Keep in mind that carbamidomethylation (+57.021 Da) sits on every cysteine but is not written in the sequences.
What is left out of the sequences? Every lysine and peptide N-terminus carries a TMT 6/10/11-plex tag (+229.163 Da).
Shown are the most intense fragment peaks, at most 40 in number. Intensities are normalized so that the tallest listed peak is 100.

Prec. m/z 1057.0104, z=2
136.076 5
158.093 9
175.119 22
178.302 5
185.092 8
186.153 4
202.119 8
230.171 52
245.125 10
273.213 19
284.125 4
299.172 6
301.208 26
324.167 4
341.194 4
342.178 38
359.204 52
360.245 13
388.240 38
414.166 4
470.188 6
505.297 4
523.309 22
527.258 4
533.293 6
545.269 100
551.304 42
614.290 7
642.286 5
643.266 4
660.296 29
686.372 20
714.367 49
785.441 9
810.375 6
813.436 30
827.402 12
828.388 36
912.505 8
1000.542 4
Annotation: 545.269 = y5; 230.171 = tag ion; 359.204 = y3; 714.367 = b4; 551.304 = b3; 342.178 = y3-NH3; 388.240 = b2; 828.388 = y8; 813.436 = b5; 660.296 = y6; 301.208 = b1; 175.119 = y1; 523.309 = a3; 686.372 = a4; 273.213 = a1; 360.245 = a2; 245.125 = y2-NH3; 158.093 = y1-NH3; 785.441 = a5; 185.092 = internal PS; 912.505 = b6; 470.188 = internal PAN(+0.98)GE; 810.375 = y8-H2O; 533.293 = b3-H2O; 642.286 = y6-H2O; 136.076 = Y immonium; 341.194 = y3-H2O; 643.266 = y6-NH3; 527.258 = y5-H2O; 284.125 = internal DPA; 414.166 = internal SYY
Ranked matches:
1) ASYYVVSGNDPAN(+0.98)GEPSR	0.40
Neutral mass: 2112.006 Da

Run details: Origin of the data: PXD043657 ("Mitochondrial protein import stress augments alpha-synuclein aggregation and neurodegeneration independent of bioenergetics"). organism=Mus musculus. Sample details: material: spinal cord, Triton X-100 insoluble fraction; extract: 0.5% Triton X-100 insoluble fraction. The digestion used trypsin. The mass spectrometer was Orbitrap Fusion Lumos.